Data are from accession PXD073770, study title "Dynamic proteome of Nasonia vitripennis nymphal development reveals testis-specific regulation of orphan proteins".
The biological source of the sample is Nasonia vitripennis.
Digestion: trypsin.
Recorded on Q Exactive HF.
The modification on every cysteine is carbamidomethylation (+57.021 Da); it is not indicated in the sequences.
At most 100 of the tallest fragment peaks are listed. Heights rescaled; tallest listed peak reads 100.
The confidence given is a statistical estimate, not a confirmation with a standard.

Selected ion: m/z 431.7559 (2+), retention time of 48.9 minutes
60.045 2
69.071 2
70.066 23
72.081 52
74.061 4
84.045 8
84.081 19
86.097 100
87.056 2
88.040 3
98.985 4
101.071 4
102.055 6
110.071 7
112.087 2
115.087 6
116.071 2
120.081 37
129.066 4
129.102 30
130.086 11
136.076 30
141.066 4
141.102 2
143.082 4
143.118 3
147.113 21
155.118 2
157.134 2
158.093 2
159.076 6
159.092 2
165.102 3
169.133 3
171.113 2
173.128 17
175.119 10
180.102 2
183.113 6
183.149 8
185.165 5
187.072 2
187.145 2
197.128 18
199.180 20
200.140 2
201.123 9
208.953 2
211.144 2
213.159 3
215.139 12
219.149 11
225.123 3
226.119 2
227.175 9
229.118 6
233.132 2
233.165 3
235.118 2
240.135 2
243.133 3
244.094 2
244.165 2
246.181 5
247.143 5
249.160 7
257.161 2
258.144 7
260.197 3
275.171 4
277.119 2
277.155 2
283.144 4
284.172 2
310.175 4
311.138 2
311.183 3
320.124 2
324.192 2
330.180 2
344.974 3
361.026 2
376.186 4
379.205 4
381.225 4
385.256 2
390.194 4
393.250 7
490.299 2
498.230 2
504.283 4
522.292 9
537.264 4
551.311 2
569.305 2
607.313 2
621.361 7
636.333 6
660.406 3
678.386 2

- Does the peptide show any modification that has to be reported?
  None.

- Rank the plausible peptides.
  ILVFDQK [high, 98%]

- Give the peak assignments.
  72.081 -> imm(V), 84.045 -> imm(Q-NH3), 84.081 -> imm(K-NH3), 86.097 -> imm(L/I), 88.040 -> imm(D), 101.071 -> imm(Q), 120.081 -> imm(F), 129.102 -> y1-H2O, 130.086 -> y1-NH3, 147.113 -> y1, 199.180 -> a2, 227.175 -> b2, 257.161 -> y2-H2O, 258.144 -> y2-NH3, 275.171 -> y2, 390.194 -> y3, 537.264 -> y4, 636.333 -> y5